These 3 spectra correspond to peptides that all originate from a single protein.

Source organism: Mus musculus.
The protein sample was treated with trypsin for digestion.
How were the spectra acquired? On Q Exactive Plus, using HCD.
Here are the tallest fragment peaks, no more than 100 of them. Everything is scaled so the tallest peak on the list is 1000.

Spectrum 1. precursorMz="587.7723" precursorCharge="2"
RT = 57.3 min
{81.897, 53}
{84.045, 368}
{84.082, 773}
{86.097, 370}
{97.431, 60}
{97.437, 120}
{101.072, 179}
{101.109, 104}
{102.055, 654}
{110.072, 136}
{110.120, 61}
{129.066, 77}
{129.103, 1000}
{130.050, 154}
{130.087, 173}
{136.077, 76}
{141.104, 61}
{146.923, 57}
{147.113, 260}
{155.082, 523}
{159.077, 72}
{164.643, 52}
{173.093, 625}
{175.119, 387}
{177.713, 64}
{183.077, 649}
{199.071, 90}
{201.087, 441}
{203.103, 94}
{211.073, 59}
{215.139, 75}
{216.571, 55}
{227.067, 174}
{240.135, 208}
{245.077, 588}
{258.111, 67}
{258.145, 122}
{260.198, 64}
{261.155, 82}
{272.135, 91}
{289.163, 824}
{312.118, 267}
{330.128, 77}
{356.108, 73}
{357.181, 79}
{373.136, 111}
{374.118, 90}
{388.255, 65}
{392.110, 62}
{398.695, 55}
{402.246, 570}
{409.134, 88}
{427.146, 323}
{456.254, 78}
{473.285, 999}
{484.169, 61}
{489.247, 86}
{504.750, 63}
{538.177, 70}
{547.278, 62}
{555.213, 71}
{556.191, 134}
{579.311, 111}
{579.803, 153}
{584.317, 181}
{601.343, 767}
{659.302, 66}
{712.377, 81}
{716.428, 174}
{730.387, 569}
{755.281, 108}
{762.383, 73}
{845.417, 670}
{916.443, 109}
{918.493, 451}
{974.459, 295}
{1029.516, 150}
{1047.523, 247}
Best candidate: EAEDEQAINR
Match confidence: confident, 99%
Close rivals: none
Assigned peaks:
y4	473.285
y2	289.163
y5	601.343
y7	845.417
a1	102.055
b2-H2O	183.077
a2	173.093
ED internal	245.077
y3	402.246
y6	730.387
b2	201.087
y1	175.119
imm. L/I	86.097
imm. E-H2O	84.045
b4-H2O	427.146
y8	974.459
b3-H2O	312.118
y5-NH3	584.317
imm. Q	101.072
ED-H2O internal	227.067
b5-H2O	556.191
DEQ internal	373.136
b7-H2O	755.281
y2-NH3	272.135
EDE internal	374.118
y6-H2O	712.377
y6-NH3++	357.181
y4-NH3	456.254
b3	330.128
EDE-H2O internal	356.108
EQ internal	258.111

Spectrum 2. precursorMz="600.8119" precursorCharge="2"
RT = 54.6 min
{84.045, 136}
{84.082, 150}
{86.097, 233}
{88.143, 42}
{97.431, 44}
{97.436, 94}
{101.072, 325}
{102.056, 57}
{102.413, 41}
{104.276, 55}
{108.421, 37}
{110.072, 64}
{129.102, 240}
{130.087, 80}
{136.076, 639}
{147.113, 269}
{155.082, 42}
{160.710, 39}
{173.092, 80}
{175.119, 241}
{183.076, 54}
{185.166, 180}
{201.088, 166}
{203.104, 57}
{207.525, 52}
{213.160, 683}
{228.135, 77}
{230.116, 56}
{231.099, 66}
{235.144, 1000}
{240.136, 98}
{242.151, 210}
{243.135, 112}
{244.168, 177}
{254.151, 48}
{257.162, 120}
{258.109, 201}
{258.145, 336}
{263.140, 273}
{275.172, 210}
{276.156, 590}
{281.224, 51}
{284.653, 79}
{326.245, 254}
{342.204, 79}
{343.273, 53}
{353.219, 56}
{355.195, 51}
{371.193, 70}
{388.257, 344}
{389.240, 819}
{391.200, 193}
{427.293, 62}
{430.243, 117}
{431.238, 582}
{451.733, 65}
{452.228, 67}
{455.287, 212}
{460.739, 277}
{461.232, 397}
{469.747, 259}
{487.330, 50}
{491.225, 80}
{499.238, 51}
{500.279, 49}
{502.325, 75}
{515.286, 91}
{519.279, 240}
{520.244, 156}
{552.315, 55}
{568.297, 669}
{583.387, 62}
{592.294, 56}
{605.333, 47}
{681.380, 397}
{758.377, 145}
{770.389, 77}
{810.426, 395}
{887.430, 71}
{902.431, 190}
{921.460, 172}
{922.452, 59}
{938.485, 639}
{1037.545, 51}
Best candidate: YVQELHGAQR
Match confidence: confident, 99%
Close rivals: none
Assigned peaks:
a2	235.144
y5	568.297
imm. Y	136.076
y8	938.485
y4	431.238
y6	681.380
y8-NH3++	461.232
y7	810.426
imm. Q	101.072
y8-H2O++	460.739
b2	263.140
y8++	469.747
y1	175.119
y9++	519.279
imm. L/I	86.097
QE internal	258.109
b3	391.200
y8-NH3	921.460
b4	520.244
imm. E-H2O	84.045
EL internal	243.135
y5++	284.653
b6	770.389
VQ internal	228.135
QEL internal	371.193
imm. H	110.072
imm. E	102.056
QE-CO internal	230.116
p-NH3++	592.294
y9	1037.545

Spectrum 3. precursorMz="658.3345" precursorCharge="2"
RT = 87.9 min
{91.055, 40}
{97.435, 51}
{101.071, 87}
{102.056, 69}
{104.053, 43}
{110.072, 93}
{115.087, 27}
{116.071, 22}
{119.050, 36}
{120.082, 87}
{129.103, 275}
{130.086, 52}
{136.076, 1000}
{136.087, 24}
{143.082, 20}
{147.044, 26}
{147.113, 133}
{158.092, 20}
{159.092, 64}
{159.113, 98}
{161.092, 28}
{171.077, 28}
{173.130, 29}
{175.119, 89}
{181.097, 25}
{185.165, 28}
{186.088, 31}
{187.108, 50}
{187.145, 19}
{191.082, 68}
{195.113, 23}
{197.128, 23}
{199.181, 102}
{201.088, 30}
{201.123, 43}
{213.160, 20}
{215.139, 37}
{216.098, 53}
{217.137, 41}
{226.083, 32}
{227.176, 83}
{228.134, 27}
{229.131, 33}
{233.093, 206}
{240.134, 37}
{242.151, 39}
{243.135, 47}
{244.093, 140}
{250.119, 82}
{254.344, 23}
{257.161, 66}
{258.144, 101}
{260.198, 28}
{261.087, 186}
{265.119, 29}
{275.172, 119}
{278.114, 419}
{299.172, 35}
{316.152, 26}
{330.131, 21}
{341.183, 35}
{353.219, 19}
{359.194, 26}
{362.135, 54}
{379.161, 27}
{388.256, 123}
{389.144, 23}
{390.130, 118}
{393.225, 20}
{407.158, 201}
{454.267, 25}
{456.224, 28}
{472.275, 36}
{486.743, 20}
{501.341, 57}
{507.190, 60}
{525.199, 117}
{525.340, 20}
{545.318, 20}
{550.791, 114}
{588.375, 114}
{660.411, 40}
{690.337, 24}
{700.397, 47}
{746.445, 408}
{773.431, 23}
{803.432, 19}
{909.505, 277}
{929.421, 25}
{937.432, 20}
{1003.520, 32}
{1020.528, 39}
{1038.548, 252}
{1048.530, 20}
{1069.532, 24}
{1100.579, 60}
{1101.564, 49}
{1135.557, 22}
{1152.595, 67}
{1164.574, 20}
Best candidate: YNEYSASLLQK
Match confidence: confident, 99%
Close rivals: none
Assigned peaks:
imm. Y	136.076
b2	278.114
y7	746.445
y8	909.505
y1-H2O	129.103
y9	1038.548
b3	407.158
b2-NH3	261.087
NE internal	244.093
y1	147.113
y3	388.256
y2	275.172
b3-NH3	390.130
y5	588.375
LL-CO internal	199.181
y2-NH3	258.144
imm. Q	101.071
LL internal	227.176
a2	250.119
imm. E	102.056
y10	1152.595
y2-H2O	257.161
y4	501.341
NE-CO internal	216.098
y1-NH3	130.086
SL internal	201.123
LQ internal	242.151
NE-H2O internal	226.083
SL-CO internal	173.130
a3	379.161
SASL internal	359.194
b3-H2O	389.144
y10-NH3	1135.557

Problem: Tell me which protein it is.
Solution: HEAT repeat-containing protein 1 (Heatr1, G3X9B1).